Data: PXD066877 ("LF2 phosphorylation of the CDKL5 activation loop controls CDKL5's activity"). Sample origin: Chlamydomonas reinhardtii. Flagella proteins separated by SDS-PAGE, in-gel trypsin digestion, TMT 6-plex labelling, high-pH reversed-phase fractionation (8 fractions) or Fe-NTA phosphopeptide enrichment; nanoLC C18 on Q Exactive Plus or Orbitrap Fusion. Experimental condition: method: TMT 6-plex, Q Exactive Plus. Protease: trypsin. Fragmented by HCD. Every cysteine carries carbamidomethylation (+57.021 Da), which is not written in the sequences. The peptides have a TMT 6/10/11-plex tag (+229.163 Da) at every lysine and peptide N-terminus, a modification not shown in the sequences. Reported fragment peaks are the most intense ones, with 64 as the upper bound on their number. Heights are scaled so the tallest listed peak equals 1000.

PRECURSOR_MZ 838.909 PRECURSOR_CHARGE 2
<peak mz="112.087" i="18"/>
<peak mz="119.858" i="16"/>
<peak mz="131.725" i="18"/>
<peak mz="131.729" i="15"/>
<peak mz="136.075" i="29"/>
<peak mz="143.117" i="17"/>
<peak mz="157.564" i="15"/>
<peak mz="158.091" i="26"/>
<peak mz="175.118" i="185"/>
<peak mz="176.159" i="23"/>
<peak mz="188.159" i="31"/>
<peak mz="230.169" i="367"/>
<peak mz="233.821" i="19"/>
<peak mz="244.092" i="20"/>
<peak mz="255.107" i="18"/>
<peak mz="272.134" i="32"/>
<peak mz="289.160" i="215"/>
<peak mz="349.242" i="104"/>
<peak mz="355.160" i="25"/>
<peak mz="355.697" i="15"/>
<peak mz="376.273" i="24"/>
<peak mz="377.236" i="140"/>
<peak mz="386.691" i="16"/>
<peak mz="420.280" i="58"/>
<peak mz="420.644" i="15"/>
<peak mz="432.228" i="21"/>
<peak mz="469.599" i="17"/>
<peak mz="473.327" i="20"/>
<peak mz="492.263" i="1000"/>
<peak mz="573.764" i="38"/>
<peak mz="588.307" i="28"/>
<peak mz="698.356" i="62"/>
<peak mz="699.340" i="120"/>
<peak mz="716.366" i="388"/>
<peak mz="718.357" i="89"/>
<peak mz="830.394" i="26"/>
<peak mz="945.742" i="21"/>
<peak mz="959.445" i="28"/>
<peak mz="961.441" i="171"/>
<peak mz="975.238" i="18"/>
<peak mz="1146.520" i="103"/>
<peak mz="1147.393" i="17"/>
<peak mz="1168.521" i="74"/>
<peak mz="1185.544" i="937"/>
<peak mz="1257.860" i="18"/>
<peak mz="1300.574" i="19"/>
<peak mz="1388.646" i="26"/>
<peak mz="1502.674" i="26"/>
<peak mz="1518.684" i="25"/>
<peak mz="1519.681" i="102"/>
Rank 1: FDPEQDQGLENR (confidence 0.99)
Protein match: ENTH domain-containing protein (CHLRE_09g393136v5, A0A2K3DEC1)
Species: Chlamydomonas reinhardtii
Measured neutral mass: 1675.803 Da
Order not shown by the fragments: P3-E4, Q5-D6, L9-E10
Explained peaks:
175.118 y1
289.160 y2
588.307 y5
716.366 y6
959.445 y8
1185.544 y10
1300.574 y11
377.236 b1
492.263 b2
718.357 b4
961.441 b6
1146.520 b8
1388.646 b10
158.091 y1-NH3
272.134 y2-NH3
698.356 y6-H2O
699.340 y6-NH3
1168.521 y10-NH3
349.242 a1
830.394 precursor-NH3(2+)
244.092 int QD
355.160 int PEQ
112.087 imm(R-NH3)
230.169 whole tag